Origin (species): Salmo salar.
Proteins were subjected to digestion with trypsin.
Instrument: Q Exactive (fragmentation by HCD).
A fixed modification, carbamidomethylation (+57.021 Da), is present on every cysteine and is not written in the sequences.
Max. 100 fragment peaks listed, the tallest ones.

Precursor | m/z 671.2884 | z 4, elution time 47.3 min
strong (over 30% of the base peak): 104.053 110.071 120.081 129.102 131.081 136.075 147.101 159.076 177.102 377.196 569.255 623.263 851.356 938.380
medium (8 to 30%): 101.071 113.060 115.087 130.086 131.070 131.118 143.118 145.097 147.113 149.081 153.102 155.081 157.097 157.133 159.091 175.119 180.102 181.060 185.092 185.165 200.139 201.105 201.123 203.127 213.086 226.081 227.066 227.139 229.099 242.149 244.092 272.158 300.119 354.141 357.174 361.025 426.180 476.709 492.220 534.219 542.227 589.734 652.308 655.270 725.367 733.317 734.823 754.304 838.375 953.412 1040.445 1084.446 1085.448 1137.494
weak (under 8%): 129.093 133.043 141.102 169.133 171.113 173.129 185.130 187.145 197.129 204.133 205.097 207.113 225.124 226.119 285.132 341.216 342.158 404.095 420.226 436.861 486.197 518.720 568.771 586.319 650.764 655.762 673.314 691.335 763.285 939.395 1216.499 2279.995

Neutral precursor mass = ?
2681.124 Da, which is the difference m/z − 1.00728 multiplied by 4.

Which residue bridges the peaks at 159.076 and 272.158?
With a residue mass of 113.084, leucine or isoleucine (L/I) matches the gap of 113.082.

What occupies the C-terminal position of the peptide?
Arginine, R.

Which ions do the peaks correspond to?
ion	m/z
imm. F	120.081
a2	131.081
y7	851.356
b2	159.076
imm. H	110.071
y3	377.196
y5	623.263
y8	938.380
imm. M	104.053
y1	175.119
y9	1085.448
y7++	426.180
internal LQD	357.174
y6	754.304
y4	492.220
imm. Q	101.071
b3	272.158
y18++	1084.446
y9-H2O++	534.219
y10	1216.499
internal FHG	342.158

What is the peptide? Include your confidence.
1. SALQDPDFHGFHNMFSPMMDMAR - 99%